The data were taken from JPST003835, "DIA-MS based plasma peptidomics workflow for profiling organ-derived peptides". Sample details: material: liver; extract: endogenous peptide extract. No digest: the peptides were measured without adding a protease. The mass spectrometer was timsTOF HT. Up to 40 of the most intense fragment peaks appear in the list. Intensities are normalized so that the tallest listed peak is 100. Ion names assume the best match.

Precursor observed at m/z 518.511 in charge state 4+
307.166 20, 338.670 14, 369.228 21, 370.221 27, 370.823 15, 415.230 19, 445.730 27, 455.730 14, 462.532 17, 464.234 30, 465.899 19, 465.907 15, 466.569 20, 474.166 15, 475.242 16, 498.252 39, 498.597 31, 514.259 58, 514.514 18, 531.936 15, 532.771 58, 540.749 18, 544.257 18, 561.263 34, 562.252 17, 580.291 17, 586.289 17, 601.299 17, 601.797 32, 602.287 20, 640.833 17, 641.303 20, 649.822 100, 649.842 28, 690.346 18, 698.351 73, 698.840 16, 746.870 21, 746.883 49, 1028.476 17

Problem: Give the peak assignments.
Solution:
ion	m/z
b6++	338.67
y3+	369.23
y8-NH3++	455.73
y8++	464.23
y12+++	465.90
y13+++	498.25
precursor-NH3++++	514.26
precursor-NH3++++ isotope	514.51
y14+++	531.94
y9++	532.77
b5-H2O+	561.26
b5-NH3+	562.25
y15+++	586.29
y10++	601.30
y11-NH3++	641.30
y11++	649.82
y12++	698.35
y13++	746.87

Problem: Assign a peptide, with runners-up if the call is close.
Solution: EGKYTPPPHHSGREEPRP
Est. probability: 0.99

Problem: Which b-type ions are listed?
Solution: b6.

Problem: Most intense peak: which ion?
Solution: mz=649.822; ion=y11++; description=the last 11 residues (PHHSGREEPRP), charge 2+

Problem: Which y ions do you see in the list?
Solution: y3, y8, y9, y10, y11, y12, y13, y14 and y15.